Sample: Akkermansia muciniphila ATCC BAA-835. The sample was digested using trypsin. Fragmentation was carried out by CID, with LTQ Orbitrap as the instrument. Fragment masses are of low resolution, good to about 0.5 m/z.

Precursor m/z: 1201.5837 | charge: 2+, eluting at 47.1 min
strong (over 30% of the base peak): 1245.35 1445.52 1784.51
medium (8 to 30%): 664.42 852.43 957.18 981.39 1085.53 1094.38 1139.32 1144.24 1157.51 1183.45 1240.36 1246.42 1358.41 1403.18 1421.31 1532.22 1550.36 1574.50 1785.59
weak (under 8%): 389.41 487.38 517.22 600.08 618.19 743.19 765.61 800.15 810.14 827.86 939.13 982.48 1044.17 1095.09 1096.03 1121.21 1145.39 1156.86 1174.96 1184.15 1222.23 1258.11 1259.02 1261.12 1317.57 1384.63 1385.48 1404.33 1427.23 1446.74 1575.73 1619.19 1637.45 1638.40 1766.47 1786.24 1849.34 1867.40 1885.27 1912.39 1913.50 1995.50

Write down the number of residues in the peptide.
21 amino acid residues.

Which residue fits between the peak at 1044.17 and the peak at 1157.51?
A residue mass of 113.08, that of leucine or isoleucine (L/I), matches the observed gap of 113.34.

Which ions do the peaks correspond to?
517.22,y5
664.42,y6 +F
852.43,y8 +ST
981.39,y9 +E
1144.24,y10 +Y
1245.35,y11 +T
1358.41,y12 +L
1445.52,y13 +S
1574.50,y14 +E
1784.51,y16 +PL
1094.38,y19++ +C[Carbamidomethyl]DQ
618.19,b5
957.18,b8 +PLE
1044.17,b9 +S
1157.51,b10 +L
1421.31,b12 +TY
1550.36,b13 +E
1637.45,b14 +S
1085.53,y19-H2O++
600.08,b5-H2O
810.14,b7-H2O
939.13,b8-H2O
1139.32,b10-H2O
1240.36,b11-H2O
800.15,a7
982.48,y9 isotope
1145.39,y10 isotope
1246.42,y11 isotope
1638.40,b14 isotope
1785.59,y16 isotope

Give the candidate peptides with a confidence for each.
TIC[Carbamidomethyl]DQPLESLTYESTFGALEK
P(correct): 0.99

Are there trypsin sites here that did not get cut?
There are none.

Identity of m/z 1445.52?
Peak m/z 1445.52 -> y13: the last 13 residues (SLTYESTFGALEK), charge 1+.

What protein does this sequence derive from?
oligopeptidase A (Amuc_2167, B2UPU6), residues 39 to 59.